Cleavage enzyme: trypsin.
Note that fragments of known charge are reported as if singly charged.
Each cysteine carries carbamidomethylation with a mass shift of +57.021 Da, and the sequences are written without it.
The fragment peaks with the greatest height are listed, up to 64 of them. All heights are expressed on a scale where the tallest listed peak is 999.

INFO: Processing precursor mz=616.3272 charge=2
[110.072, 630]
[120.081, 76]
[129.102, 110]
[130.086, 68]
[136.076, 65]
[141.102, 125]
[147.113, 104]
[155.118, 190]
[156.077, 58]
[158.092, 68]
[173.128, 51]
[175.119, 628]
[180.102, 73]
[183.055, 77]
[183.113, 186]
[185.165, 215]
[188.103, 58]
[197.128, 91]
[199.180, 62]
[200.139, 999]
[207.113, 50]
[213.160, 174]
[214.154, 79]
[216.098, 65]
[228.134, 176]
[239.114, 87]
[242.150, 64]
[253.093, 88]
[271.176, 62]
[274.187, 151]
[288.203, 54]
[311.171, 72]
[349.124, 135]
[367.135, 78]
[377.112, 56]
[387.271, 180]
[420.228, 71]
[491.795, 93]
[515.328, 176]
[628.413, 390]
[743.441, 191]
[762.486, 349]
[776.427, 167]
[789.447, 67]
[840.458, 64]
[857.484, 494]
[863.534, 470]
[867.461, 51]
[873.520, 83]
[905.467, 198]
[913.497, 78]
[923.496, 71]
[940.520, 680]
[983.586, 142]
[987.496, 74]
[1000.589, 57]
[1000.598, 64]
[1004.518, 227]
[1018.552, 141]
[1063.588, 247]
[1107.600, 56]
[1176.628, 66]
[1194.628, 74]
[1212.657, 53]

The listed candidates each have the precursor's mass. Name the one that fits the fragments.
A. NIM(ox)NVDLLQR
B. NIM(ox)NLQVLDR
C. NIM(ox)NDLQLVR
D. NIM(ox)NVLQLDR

Option C: NIM(ox)NDLQLVR. Counting the matched b and y ions gives 5 for A, 5 for B, 9 for C and 5 for D.

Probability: 0.99
Ions assigned:
y1 175.119
y2 274.187
y3 387.271
y4 515.328
y5 628.413
y6 743.441
y7 857.484
y8 1004.518
b2 228.134
y1-NH3 158.092
y7-NH3 840.458
y8-CH4SO 940.520
y8-NH3 987.496
b3-CH4SO 311.171
a2 200.139
M(ox)ND internal 377.112